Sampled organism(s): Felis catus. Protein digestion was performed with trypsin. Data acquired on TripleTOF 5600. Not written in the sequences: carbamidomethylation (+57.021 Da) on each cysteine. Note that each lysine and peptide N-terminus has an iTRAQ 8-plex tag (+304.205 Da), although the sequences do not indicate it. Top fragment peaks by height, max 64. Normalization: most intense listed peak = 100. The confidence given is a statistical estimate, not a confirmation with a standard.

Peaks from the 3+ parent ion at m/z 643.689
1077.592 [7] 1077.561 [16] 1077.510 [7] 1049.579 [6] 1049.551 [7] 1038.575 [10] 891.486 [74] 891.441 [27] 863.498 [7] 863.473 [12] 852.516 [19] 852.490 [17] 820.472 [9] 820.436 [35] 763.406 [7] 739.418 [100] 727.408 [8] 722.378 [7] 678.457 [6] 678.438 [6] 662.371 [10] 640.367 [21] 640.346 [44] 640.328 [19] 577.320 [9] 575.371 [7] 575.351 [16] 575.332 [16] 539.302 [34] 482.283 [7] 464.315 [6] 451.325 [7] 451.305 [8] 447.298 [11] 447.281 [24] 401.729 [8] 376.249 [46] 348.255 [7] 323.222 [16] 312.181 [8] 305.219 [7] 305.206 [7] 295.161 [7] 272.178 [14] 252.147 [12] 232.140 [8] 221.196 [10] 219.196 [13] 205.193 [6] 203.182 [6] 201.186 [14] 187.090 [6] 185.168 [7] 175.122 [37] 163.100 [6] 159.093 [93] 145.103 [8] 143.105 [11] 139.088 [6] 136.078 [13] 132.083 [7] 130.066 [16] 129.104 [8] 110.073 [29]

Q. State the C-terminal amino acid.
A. Arginine (R)

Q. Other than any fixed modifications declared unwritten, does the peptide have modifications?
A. No.

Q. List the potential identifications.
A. AAQSTGAWIVTGGLHR, probability 0.99

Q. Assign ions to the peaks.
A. y7 739.418, imm(W) 159.093, b7 891.486, b1 376.249, y6 640.346, y1 175.122, b6 820.436, y5 539.302, imm(H) 110.073, b2 447.281, y8 852.516, b8 1077.561, b3 575.351, y9 1038.575, b4 662.371, y2 312.181, y4 482.283, a1 348.255

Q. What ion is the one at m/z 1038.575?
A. m/z 1038.575: y9, the last 9 residues (WIVTGGLHR), charge 1+.